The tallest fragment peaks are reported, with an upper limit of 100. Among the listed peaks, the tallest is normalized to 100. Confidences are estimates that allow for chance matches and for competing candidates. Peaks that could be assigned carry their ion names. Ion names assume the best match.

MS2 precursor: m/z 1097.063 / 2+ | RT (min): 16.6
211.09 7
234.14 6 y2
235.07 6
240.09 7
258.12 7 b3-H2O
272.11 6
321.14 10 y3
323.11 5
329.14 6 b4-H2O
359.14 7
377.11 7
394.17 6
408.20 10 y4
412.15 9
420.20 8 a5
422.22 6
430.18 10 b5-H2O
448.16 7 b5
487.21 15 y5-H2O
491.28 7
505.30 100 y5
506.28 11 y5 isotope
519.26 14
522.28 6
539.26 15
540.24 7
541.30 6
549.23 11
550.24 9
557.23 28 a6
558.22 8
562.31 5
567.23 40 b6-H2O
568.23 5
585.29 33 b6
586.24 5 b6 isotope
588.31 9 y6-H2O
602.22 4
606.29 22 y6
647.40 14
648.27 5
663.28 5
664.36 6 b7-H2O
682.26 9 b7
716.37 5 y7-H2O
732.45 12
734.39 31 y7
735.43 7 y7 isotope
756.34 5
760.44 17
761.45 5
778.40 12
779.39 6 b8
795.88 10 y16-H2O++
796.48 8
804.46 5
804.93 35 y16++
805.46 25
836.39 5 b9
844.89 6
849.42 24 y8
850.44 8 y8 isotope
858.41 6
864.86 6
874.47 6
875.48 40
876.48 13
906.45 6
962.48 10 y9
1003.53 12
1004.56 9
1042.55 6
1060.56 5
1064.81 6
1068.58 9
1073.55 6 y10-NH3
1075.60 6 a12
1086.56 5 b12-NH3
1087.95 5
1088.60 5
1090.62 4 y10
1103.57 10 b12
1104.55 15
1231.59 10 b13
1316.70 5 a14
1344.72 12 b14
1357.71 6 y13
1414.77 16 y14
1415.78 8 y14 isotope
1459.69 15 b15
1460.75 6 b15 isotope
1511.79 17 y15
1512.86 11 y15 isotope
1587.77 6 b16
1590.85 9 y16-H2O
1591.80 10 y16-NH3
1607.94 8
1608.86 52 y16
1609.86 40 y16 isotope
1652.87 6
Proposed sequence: SSTATHPPGPAVQLN(+0.98)KTPSSSK
Posterior probability: 99%
Runners-up: nothing close
Modifications: deamidation on N15; Formula: C93H153N27O34; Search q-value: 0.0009; Species: Homo sapiens; Neutral mass: 2192.111 Da; Order taken from the database: S1-T5, P10-V12, S21-K22

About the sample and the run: The sample was obtained from Homo sapiens. Streptavidin-agarose affinity purification of biotinylated proteins from one 15 cm dish; on-bead tryptic digestion; LC-MS/MS on LTQ Orbitrap with 45 or 60 min gradients; MaxQuant analysis. Experimental condition: strain: HEK293A; material: cells; genotype: co-transfected NTD-RRP1B and CTD-PP1g split TurboID; treatment: biotin labeling; time: 4 h biotin labeling; extract: streptavidin affinity purification, on-bead digestion. Protease used: trypsin. Mass spectrometer: LTQ Orbitrap. Fragmentation method: HCD. Fragment m/z values are accurate only to about 0.5.